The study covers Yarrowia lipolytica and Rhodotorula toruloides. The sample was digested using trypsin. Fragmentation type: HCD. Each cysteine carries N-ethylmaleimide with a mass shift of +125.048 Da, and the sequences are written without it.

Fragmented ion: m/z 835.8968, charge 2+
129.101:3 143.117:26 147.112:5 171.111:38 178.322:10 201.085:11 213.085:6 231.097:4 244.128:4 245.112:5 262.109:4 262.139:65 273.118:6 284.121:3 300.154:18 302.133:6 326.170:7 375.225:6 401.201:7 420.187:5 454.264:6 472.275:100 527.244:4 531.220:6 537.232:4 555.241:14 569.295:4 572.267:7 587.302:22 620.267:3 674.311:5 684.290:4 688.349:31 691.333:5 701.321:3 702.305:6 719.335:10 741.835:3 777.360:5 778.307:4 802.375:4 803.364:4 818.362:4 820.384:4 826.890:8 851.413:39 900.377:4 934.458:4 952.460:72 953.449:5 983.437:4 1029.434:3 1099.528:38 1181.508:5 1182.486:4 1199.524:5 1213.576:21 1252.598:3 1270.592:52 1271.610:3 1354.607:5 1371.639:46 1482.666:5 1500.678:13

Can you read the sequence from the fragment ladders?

Precursor neutral mass is 1669.779 Da (m/z 835.8968, charge state 2+).

Reading the y ions from the C-terminus, with water plus a proton (19.018) as the start:
y1 147.112: +128.094 = K
y2 262.139: +115.027 = D
y3 375.225: +113.086 = L/I
y4 472.275: +97.050 = P
y5 587.302: +115.027 = D
y6 688.349: +101.047 = T
y7 851.413: +163.064 = Y
y8 952.460: +101.047 = T
y9 1099.528: +147.068 = F
y10 1213.576: +114.048 = N
y11 1270.592: +57.016 = G
y12 1371.639: +101.047 = T
y13 1500.678: +129.039 = E
Delta mass, final y ion to intact peptide (MH+): 170.11 = maybe A + V, or G + L/I; order not shown

b series, N-terminal end first, starting from the mass of a proton (1.007):
b2 171.111: +170.104 = maybe A + V, or G + L/I; order not shown
b3 300.154: +129.043 = E
b4 401.201: +101.047 = T
b6 572.267: +171.066 = maybe G + N; order not shown
b7 719.335: +147.068 = F
b8 820.384: +101.049 = T
b9 983.437: +163.053 = Y
b11 1199.524: +216.087 = maybe D + T, or E + S; order not shown

These singly charged ions give only part of the sequence: {170.104}ETGNFTYTDPLDK. Leu and Ile weigh the same, so both are written L.

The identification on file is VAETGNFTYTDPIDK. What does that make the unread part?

VA weighs 170.106, for the gap of 170.104.
Peptide mass: 1669.784 Da (calculated).

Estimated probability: 99%
Matched peaks:
mz,ion
129.101,y1-H2O
143.117,a2
147.112,y1
171.111,b2
201.085,AE internal
213.085,DP internal
231.097,ET internal
244.128,y2-H2O
245.112,y2-NH3
262.139,y2
273.118,TGN internal
284.121,AET-H2O internal
300.154,b3
302.133,AET internal
326.170,DPI internal
375.225,y3
401.201,b4
420.187,TGNF internal
454.264,y4-H2O
472.275,y4
555.241,b6-NH3
569.295,y5-H2O
572.267,b6
587.302,y5
688.349,y6
701.321,b7-H2O
702.305,b7-NH3
719.335,b7
741.835,y13-H2O++
777.360,y14-H2O++
802.375,b8-H2O
803.364,b8-NH3
820.384,b8
826.890,p-H2O++
851.413,y7
934.458,y8-H2O
952.460,y8
983.437,b9
1099.528,y9
1181.508,b11-H2O
1182.486,b11-NH3
1199.524,b11
1213.576,y10
1270.592,y11
1354.607,y12-NH3
1371.639,y12
1482.666,y13-H2O
1500.678,y13